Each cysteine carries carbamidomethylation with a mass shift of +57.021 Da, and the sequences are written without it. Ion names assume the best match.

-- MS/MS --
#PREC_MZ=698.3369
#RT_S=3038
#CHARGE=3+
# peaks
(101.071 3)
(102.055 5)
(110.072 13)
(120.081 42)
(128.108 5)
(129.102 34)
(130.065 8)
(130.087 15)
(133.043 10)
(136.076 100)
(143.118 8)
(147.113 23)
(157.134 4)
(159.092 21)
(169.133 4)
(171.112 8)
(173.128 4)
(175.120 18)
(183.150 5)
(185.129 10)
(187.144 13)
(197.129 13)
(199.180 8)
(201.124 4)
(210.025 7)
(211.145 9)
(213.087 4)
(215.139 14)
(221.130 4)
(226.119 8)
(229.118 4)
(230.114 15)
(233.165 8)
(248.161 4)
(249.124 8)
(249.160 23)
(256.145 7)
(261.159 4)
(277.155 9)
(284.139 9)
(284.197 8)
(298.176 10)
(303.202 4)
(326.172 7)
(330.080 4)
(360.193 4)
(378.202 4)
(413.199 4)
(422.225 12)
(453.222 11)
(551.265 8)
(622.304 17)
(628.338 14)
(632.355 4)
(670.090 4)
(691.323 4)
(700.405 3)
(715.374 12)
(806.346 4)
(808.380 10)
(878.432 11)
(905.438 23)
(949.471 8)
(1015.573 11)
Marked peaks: 147.113: y1 +K, 248.161: y2 +T, 422.225: y4 +SS, 551.265: y5 +E, 622.304: y6 +A, 808.380: y7 +W, 905.438: y8 +P, 453.222: y8++, 277.155: b2 +YL, 378.202: b3 +T, 129.102: y1-H2O, 130.087: y1-NH3, 360.193: b3-H2O, 249.160: a2, 187.144: LT-CO internal, 197.129: LT-H2O internal, 215.139: LT internal, 221.130: TF-CO internal, 249.124: TF internal, 256.145: PW-CO internal, 284.139: PW internal, 102.055: imm E, 120.081: imm F, 133.043: imm C(cam), 136.076: imm Y
Leading candidate: YLTLTFTCSTPWAESSTK
Match probability: 0.99
Calculated mass: 2091.9823 Da
Bond coverage: 9 of 17
Protein match: Dipeptidase 3 (DPEP3, Q9H4B8)
Protein positions: 218-235
Organism: Homo sapiens
Measured neutral mass: 2091.989 Da
Residues whose order the peaks leave open: Y1-L2, L4-T10

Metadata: The sample comes from Homo sapiens. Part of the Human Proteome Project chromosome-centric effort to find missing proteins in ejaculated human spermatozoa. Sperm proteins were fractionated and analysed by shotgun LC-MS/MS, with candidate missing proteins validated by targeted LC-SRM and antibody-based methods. Experimental condition: material: ejaculated spermatozoa. The protease here was trypsin. Precursor fragmentation: HCD.